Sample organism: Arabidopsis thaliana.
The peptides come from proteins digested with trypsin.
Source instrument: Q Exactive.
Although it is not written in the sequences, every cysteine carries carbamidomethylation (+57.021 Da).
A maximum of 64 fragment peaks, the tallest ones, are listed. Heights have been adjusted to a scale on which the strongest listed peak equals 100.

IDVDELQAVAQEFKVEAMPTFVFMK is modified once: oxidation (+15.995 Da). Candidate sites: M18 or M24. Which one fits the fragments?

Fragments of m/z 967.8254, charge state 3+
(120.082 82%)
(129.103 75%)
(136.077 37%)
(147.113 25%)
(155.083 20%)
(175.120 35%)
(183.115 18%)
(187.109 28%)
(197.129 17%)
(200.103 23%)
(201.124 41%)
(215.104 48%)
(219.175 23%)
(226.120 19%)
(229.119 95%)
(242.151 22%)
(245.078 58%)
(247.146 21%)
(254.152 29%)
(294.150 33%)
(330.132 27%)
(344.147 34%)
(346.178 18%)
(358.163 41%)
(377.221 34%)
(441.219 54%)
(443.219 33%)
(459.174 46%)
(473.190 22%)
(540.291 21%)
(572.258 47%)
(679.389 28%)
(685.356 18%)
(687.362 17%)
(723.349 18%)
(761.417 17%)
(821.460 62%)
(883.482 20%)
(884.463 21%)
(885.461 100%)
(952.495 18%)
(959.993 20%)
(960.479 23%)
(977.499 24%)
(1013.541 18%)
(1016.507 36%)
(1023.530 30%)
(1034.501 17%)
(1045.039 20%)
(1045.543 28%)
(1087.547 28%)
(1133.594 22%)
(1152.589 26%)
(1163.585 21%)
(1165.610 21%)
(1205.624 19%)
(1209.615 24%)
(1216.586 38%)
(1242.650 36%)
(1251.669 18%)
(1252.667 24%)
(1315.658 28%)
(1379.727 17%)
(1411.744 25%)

What is seen for y2 at 294.150, y3 at 441.219 and y7 at 885.461 fits M24 and does not fit M18. site: M24 | peptide: IDVDELQAVAQEFKVEAMPTFVFM(ox)K.

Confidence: firm
Ions assigned:
* 120.082 = Imm-F
* 129.103 = y1-18
* 147.113 = y1
* 201.124 = a2
* 229.119 = b2
* 242.151 = AVA internal
* 294.150 = y2
* 330.132 = DVD internal
* 344.147 = VDE internal
* 346.178 = PTF internal
* 358.163 = DEL internal
* 377.221 = y3-64
* 441.219 = y3
* 443.219 = b4
* 459.174 = DVDE internal
* 540.291 = y4
* 572.258 = b5
* 685.356 = b6
* 687.362 = y5
* 821.460 = y7-64
* 885.461 = y7
* 959.993 = y16^2+
* 1016.507 = y8
* 1045.039 = y18^2+
* 1045.543 = y18^2+ 13C
* 1087.547 = y9
* 1152.589 = y10-64
* 1165.610 = y20^2+
* 1216.586 = y10
* 1315.658 = y11